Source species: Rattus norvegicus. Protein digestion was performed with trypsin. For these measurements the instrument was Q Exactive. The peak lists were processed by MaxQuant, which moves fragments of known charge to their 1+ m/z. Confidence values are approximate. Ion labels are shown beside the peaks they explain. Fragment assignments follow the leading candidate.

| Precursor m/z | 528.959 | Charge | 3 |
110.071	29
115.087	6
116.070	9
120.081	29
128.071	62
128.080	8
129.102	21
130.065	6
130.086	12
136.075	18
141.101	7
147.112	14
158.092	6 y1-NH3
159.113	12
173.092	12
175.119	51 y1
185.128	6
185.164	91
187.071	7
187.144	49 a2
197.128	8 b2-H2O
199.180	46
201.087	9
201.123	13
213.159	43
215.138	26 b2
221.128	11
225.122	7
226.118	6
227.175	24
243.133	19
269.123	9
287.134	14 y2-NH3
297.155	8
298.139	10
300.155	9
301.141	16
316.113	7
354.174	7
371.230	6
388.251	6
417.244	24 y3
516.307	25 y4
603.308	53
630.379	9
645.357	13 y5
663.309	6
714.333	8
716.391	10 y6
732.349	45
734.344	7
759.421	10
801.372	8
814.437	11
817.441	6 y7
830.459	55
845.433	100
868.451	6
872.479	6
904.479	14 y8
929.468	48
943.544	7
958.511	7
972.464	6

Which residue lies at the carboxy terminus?
Arginine (R).

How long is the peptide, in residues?
15 amino acid residues.

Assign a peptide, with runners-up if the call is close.
  TLPAQGLSTAEVLER: 99%

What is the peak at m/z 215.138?
mz=215.138; ion=b2; description=the first 2 residues (TL), charge 1+